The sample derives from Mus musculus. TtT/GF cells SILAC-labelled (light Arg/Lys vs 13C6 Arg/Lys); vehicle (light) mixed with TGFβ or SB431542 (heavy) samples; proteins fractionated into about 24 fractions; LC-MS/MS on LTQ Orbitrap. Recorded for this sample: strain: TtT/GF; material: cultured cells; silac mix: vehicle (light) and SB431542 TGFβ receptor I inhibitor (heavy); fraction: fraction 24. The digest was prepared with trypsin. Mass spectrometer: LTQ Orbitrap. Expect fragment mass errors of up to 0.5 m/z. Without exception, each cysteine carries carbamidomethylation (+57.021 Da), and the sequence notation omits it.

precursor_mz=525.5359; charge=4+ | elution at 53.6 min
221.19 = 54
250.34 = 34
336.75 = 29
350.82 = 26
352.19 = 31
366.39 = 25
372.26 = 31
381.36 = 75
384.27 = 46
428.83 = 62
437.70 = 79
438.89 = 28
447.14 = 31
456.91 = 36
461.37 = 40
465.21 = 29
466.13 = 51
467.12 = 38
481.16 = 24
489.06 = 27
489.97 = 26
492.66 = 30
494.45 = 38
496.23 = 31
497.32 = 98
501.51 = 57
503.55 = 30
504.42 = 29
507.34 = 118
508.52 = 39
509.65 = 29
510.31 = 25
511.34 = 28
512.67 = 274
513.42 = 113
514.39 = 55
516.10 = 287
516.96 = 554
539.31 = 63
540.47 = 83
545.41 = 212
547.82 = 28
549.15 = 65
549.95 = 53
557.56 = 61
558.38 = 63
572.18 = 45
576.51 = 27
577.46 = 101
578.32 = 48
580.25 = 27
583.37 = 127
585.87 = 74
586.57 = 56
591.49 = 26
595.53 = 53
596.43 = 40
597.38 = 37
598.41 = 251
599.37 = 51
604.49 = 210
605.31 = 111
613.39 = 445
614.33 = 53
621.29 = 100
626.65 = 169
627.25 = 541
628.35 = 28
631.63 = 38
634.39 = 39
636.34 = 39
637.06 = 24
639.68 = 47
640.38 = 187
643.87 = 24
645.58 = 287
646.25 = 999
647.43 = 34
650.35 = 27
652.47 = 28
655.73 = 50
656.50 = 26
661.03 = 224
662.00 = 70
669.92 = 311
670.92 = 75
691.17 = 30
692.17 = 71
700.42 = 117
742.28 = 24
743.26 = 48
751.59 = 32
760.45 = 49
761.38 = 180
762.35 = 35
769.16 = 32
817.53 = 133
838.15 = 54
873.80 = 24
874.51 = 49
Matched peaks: 352.19 b3; 384.27 y3; 466.13 b4; 497.32 y4; 540.47 b10-H2O 2+; 583.37 y15 3+; 598.41 y5; 599.37 y5 iso1; 604.49 b11-H2O 2+; 613.39 b11 2+; 627.25 y16 3+; 646.25 y17 3+; 661.03 b12-H2O 2+; 669.92 b12 2+; 700.42 y12 2+ or b6; 761.38 y6; 762.35 y6 iso1; 817.53 y14 2+
What it could be:
#1 YGMNPHQTPAQLYTLK(+6.02)PK(+6.02) (prob. 99%)
Precursor mass error: +3.5 ppm
Intensity explained: 42%
Bond coverage: 9 of 17
From protein: Bifunctional purine biosynthesis protein ATIC (Atic, Q9CWJ9)
Residues: 208-225